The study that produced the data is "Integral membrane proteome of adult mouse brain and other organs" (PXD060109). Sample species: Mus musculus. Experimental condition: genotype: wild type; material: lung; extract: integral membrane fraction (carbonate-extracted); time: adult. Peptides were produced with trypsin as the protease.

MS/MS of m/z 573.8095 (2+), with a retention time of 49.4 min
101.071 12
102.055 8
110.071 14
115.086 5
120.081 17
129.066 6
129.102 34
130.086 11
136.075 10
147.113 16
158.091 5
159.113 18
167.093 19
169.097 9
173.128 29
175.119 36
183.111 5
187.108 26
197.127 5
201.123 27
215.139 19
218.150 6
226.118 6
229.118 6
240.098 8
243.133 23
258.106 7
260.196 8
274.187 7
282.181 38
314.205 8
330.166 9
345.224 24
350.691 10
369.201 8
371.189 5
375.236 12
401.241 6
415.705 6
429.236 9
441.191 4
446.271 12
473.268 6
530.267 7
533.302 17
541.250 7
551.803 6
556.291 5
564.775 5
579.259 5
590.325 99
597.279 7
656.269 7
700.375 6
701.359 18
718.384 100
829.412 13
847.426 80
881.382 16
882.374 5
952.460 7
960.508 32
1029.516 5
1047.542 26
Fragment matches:
  101.071 imm. Q
  102.055 imm. E
  158.091 y1-NH3
  159.113 a2
  169.097 b2-H2O
  173.128 int(SL-CO)
  175.119 y1
  183.111 int(SL-H2O)
  187.108 b2
  201.123 int(SL)
  215.139 int(LE-CO)
  240.098 int(EQ-H2O)
  243.133 int(LE)
  258.106 int(EQ)
  274.187 y2
  282.181 b3-H2O
  330.166 int(SLE)
  350.691 y7-H2O^2
  371.189 int(LEQ)
  375.236 y3
  401.241 a4
  415.705 y8-NH3^2
  429.236 b4
  446.271 y4
  533.302 y5
  590.325 y6
  700.375 y7-H2O
  718.384 y7
  829.412 y8-H2O
  847.426 y8
  960.508 y9
  1047.542 y10
What it could be:
  VSLEQGSATVR | 99%
PTMs: none
Chemical formula: C47H83N15O18
Error: +0.3 ppm
Intensity explained: 70%
Cleavages seen: 10 of 10
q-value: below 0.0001
Protein match: Copper-transporting ATPase 2 (Atp7b, Q64446)